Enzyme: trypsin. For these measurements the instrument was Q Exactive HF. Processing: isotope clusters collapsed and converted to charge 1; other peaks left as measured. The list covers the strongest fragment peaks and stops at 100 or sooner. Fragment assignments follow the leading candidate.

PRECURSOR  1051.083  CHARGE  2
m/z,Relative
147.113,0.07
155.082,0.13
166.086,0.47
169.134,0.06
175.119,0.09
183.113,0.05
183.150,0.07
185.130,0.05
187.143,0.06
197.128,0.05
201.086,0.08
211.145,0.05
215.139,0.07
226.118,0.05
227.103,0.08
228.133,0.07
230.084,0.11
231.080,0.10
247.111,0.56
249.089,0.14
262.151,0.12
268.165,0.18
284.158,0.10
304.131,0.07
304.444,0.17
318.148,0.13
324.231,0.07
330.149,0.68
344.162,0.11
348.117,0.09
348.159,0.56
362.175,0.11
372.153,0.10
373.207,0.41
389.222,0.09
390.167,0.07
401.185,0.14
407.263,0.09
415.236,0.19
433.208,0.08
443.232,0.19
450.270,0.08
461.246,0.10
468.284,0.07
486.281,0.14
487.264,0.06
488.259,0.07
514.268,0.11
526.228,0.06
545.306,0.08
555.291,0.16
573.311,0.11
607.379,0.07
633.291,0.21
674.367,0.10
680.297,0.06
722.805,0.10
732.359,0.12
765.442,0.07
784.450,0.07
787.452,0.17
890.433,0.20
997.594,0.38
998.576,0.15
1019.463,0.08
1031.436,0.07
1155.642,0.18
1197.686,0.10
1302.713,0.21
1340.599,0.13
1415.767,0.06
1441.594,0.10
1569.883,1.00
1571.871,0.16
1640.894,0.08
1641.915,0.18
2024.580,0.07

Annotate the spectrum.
{"147.11": "y1", "155.08": "int. PG", "183.11": "b2-CH4SO", "183.15": "int. PL-CO", "185.13": "int. IA", "187.14": "int. TI-CO", "197.13": "int. TI-H2O", "211.15": "int. PL", "215.14": "int. TI", "226.12": "int. APG", "227.10": "int. PE", "231.08": "int. M(ox)T-H2O", "247.11": "b2", "249.09": "int. M(ox)T", "268.17": "int. PGL", "284.16": "b3-CH4SO", "330.15": "b3-H2O", "344.16": "int. M(ox)TI-H2O", "348.16": "b3", "362.18": "int. M(ox)TI", "373.21": "y3", "415.24": "int. PGLF", "433.21": "int. M(ox)TIA", "443.23": "b4-H2O", "461.25": "b4", "468.28": "y4-H2O", "514.27": "b5-H2O", "674.37": "y6", "787.45": "y7", "997.59": "y9", "1155.64": "y11", "1302.71": "y12", "1569.88": "y15", "1640.89": "y16"}

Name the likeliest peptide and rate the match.
VM(ox)TIAPGLFGTPLLTSLPEK, probability 0.99

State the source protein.
3-hydroxyacyl-CoA dehydrogenase type-2 (HSD17B10, Q99714), residues 193 to 212.